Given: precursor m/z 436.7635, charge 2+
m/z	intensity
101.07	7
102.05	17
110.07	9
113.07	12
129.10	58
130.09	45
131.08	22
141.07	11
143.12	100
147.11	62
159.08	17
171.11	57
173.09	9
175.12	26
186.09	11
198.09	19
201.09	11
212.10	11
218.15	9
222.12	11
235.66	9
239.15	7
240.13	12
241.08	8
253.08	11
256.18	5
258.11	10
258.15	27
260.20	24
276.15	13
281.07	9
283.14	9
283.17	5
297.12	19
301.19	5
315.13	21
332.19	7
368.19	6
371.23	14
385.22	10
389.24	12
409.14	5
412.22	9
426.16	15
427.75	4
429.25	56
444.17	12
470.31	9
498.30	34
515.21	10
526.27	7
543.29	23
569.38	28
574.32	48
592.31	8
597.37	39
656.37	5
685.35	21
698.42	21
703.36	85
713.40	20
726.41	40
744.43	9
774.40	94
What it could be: {"KVAGQLEK": "fairly high", "VREIVEK": "very low"}
More than one peptide fits the precursor and some of the fragments.
Mods: none | Formula: C38H69N11O12 | Error: -0.3 ppm | Explained intensity: 32% | Backbone bonds with an ion: 5 of 7 | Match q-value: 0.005 | Protein match: Probable RNA-binding protein 19 (RBM19, Q9Y4C8) | Protein positions: 119-126
Peak annotations (first sequence):
101.07  imm(Q)
102.05  imm(E)
129.10  y1-H2O
130.09  y1-NH3
147.11  y1
258.15  y2-H2O
276.15  y2
371.23  y3-H2O
389.24  y3
427.75  parent-H2O++
569.38  a6
574.32  y5
597.37  b6
698.42  a7
726.41  b7
744.43  y7

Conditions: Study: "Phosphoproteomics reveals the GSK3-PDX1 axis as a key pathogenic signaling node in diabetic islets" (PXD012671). Species in the dataset: Homo sapiens and Mus musculus. Experimental condition: material: pancreatic islets. The sample was digested using trypsin. Which instrument and fragmentation? Q Exactive and HCD.